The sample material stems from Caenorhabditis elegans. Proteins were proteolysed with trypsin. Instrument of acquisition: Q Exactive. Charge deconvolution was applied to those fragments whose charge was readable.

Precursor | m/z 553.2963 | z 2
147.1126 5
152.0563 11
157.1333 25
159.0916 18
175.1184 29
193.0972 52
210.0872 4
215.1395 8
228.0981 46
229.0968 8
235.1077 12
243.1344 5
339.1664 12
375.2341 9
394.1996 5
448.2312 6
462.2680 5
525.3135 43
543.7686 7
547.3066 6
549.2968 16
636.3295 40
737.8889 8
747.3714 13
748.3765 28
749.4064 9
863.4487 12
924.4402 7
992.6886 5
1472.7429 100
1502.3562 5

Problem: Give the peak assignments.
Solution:
175.1184,y1
375.2341,y3
462.2680,y4
549.2968,y5
636.3295,y6
749.4064,y7
863.4487,y8
243.1344,b2
339.1664,b3-18
215.1395,a2

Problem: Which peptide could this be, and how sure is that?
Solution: ELNLSSSLSR, probability 99%

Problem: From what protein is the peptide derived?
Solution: Uncharacterized protein (C18B2.3, Q18074), residues 210 to 219.

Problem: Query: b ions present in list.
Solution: b2.

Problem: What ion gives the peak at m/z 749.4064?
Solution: The peak at m/z 749.4064 comes from y7, that is, the last 7 residues (LSSSLSR), charge 1+.